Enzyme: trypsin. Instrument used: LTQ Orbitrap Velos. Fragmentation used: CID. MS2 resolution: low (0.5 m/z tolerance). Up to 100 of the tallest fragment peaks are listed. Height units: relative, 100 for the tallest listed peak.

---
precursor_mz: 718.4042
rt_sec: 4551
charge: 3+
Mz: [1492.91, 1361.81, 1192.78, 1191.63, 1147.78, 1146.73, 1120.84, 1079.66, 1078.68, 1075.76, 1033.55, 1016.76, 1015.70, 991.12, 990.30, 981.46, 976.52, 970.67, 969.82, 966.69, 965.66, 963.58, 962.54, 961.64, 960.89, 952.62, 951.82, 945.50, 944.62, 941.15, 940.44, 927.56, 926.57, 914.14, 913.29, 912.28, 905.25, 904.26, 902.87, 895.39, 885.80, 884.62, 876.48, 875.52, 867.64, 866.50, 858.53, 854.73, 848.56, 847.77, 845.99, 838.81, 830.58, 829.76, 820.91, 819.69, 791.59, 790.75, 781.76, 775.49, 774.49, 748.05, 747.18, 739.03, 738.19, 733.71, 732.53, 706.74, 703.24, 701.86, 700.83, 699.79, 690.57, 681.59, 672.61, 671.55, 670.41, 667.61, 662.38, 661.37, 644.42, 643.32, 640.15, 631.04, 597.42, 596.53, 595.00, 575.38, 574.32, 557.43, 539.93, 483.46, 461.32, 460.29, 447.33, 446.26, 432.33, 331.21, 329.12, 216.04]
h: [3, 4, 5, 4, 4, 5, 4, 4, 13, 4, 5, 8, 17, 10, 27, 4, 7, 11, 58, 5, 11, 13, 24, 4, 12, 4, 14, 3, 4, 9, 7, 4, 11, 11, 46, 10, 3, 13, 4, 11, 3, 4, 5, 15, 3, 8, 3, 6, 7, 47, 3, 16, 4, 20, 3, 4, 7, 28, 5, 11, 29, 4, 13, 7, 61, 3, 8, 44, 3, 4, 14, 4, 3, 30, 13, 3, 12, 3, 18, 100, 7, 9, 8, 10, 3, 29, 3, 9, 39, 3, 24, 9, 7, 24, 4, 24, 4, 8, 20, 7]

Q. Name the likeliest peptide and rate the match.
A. SQIMPLPVVLLSTISQDGVR, probability 99%

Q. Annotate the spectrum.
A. 216.04 b2, 329.12 b3, 331.21 y3, 446.26 y4, 447.33 y4 isotope, 460.29 b4, 461.32 b4 isotope, 483.46 b9^2, 539.93 b10^2, 574.32 y5, 575.38 y5 isotope, 595.00 y11^2, 596.53 b11^2, 631.04 b12-H2O^2, 643.32 y6-H2O, 661.37 y6, 662.38 y6 isotope, 670.41 b6, 671.55 b6 isotope, 681.59 b13-H2O^2, 690.57 b13^2, 738.19 b14-H2O^2, 747.18 b14^2, 774.49 y7, 775.49 y7 isotope, 847.77 y16^2, 854.73 b16^2, 858.53 y8-NH3, 866.50 b8, 867.64 b8 isotope, 875.52 y8, 876.48 y8 isotope, 904.26 y17-H2O^2, 912.28 b17^2, 913.29 y17^2, 944.62 y9-H2O, 962.54 y9, 963.58 y9 isotope, 965.66 b9, 966.69 b9 isotope, 969.82 y18^2, 990.30 b19^2, 1033.55 y19^2, 1075.76 y10, 1078.68 b10, 1079.66 b10 isotope, 1191.63 b11, 1361.81 b13-H2O, 1492.91 b14

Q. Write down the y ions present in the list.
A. y3, y4, y5, y6, y7, y8, y9, y10, y11, y16, y17, y18 and y19.

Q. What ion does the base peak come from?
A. The signal at m/z 661.37 is annotated y6: the last 6 residues (SQDGVR), charge 1+.

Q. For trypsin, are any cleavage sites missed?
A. Missed cleavages: none.